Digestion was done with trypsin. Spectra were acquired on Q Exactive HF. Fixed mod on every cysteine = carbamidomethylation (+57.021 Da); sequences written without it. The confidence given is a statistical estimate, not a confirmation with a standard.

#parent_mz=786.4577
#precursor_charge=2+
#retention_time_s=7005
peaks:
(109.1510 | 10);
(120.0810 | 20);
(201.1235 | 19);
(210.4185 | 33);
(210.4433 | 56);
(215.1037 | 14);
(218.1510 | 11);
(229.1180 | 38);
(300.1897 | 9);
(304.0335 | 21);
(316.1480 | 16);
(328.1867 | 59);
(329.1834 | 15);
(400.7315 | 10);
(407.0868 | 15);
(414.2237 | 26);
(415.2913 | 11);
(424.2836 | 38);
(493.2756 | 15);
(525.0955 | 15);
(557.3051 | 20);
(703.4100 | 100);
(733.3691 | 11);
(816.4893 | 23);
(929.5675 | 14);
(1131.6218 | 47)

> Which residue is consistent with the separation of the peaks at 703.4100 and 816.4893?
A difference of 113.0793 is observed; it matches leucine or isoleucine (L/I), residue mass 113.0841.

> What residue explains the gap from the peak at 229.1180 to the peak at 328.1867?
A difference of 99.0687 is observed; it matches valine (V), residue mass 99.0684.

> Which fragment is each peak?
218.1510,y2+ +AK
493.2756,y4+ +FQ
703.4100,y6+ +PL
816.4893,y7+ +L
929.5675,y8+ +L
1131.6218,y10+ +SD
229.1180,b2+ +LD
328.1867,b3+ +V
329.1834,y3-NH3+
201.1235,a2+
300.1897,a3+
215.1037,internal DV
316.1480,internal LSD
557.3051,internal PLFQA
120.0810,immonium F

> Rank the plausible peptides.
LDVLSDLLPLFQAK (99%)

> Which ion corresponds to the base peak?
The peak at m/z 703.4100 is assigned to y6+, which represents the last 6 residues (PLFQAK), charge 1+.

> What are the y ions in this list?
y2, y4, y6, y7, y8 and y10.